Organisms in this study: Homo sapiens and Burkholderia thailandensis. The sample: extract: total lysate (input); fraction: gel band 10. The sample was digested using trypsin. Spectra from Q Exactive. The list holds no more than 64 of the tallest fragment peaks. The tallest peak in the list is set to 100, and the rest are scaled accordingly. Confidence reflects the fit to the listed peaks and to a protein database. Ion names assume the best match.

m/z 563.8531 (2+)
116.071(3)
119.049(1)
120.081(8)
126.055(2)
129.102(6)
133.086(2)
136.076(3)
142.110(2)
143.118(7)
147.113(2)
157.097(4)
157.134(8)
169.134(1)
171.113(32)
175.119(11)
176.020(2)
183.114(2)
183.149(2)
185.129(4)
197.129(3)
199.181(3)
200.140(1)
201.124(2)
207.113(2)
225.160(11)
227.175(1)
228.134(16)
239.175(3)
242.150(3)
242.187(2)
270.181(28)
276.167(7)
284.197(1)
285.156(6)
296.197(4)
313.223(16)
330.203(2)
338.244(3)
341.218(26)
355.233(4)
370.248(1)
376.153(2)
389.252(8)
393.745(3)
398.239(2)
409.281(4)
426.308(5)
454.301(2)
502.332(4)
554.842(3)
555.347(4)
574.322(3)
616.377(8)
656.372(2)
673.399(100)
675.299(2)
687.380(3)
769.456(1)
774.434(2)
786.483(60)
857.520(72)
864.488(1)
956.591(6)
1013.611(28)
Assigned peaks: y1 +R (175.12), y2 +T (276.17), y3 +L (389.25), y4 +L (502.33), y5 +N (616.38), y6 +G (673.40), y7 +I (786.48), y7 2+ (393.75), y8 +A (857.52), y9 +V (956.59), y10 +G (1013.61), b2 +IG (171.11), b3 +V (270.18), b4 +A (341.22), b5 +I (454.30), y6-NH3 (656.37), y7-NH3 (769.46), a2 (143.12), a3 (242.19), a4 (313.22), a5 (426.31), precursor-H2O 2+ (554.84), int GV-CO (129.10), int GV (157.10), int AI-CO (157.13), int AI (185.13), int LL-CO (199.18), int NL-CO (200.14), int LL (227.18), int NL (228.13), int AIG (242.15), int VAI (284.20), int IGN (285.16), int IGNL (398.24)
Proposed sequence: IGVAIGNLLTR (firm, 99%)
Modifications: none; Molecular formula: C50H91N15O14; Mass error: +4.1 ppm; Matched intensity: 85%; Backbone bonds with an ion: 10 of 10; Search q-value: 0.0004; Source protein: Putative pre-16S rRNA nuclease (BTH_I1463, Q2SYJ0); Position in protein: 21-31; Order not fixed by the main ion series: none